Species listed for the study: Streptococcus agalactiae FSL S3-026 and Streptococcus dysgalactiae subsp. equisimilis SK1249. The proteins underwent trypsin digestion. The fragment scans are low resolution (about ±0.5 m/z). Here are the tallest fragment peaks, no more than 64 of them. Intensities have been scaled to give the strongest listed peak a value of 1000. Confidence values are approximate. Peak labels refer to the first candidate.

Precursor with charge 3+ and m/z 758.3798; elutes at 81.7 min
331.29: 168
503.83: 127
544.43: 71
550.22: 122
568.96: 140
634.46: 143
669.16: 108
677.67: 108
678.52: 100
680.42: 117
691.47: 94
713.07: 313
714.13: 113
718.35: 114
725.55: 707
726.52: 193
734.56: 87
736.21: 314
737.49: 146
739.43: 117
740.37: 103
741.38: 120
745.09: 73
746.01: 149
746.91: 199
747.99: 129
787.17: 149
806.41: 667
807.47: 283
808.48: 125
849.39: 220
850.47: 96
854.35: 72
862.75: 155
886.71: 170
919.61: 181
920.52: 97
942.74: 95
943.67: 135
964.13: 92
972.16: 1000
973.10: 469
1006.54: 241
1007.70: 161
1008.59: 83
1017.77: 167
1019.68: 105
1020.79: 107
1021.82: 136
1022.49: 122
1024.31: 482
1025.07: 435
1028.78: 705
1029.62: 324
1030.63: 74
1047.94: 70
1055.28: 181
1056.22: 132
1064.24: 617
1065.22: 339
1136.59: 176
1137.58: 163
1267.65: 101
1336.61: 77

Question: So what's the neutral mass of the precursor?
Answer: The calculation (m/z − 1.00728) × 3 returns 2272.118 Da.

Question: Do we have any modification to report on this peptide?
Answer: Yes, this peptide carries oxidation on M16.

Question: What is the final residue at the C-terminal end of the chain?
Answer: That is lysine (K).

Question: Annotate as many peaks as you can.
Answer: [(972.16, "b18^2+"), (725.55, "b14-H2O^2+"), (1028.78, "b19^2+"), (806.41, "y7"), (1064.24, "b20^2+"), (713.07, "y13^2+"), (807.47, "y7 isotope"), (1006.54, "y9"), (849.39, "b8"), (1136.59, "b11"), (331.29, "y3"), (1007.70, "y9 isotope"), (862.75, "y16^2+"), (634.46, "b12^2+"), (568.96, "b11^2+"), (503.83, "y9^2+"), (550.22, "b5"), (718.35, "b7-H2O"), (1019.68, "b19-H2O^2+"), (1267.65, "b12"), (850.47, "b8 isotope"), (691.47, "y6"), (734.56, "b14^2+"), (1336.61, "b13-H2O"), (544.43, "y5")]

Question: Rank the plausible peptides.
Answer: YGDTLSVISEAMSIDM(+15.99)NVLAK, 0.90

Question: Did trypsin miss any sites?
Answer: None present.

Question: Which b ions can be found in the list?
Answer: b5, b8, b11, b12, b14, b18, b19 and b20.

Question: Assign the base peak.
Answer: At m/z 972.16: b18^2+, corresponding to the first 18 residues (YGDTLSVISEAMSIDMNV), charge 2+.

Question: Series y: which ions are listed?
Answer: y3, y5, y6, y7, y9, y13 and y16.